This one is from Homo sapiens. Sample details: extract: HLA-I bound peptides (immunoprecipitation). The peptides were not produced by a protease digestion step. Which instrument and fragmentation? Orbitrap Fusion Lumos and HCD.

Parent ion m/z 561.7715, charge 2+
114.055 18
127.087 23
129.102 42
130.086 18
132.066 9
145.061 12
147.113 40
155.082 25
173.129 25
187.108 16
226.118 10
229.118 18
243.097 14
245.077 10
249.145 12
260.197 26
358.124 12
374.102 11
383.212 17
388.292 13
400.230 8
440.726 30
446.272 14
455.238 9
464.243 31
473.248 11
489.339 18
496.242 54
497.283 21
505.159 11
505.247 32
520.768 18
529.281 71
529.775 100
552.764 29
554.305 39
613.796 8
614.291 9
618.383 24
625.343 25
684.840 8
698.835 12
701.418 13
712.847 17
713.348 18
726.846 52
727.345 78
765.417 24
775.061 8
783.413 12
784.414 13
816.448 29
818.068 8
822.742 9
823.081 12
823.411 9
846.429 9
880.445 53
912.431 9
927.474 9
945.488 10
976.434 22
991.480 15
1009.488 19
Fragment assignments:
147.113 → y_1 +K
260.197 → y_2 +I
388.292 → y_3 +K
489.339 → y_4 +T
618.383 → y_5 +E
765.417 → y_6 +M[+15.9949]
383.212 → y_6++
880.445 → y_7 +D
440.726 → y_7++
1009.488 → y_8 +E
505.247 → y_8++
114.055 → b_1 +[+42.0106]-A
243.097 → b_2 +E
358.124 → b_3 +D
505.159 → b_4 +M[+15.9949]
976.434 → b_8
129.102 → y_1-H2O
130.086 → y_1-NH3
701.418 → y_6-CH4SO
816.448 → y_7-CH4SO
945.488 → y_8-CH4SO
991.480 → y_8-H2O
473.248 → y_8-CH4SO++
496.242 → y_8-H2O++
912.431 → b_8-CH4SO
529.775 → p-CH4SO++
552.764 → p-H2O++
Candidates, best first:
#1 [+42.0106]-AEDM[+15.9949]ETKIK | almost certain
Modified residues: acetylation on the N-terminus and oxidation on M4
Formula: C46H79N11O19S
Backbone bonds with an ion: 8 of 8
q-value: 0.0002
Source protein: Cytochrome c oxidase subunit 6B1 (COX6B1, P14854)
Position in protein: 2-10
Species: Homo sapiens
Measured neutral mass: 1121.528 Da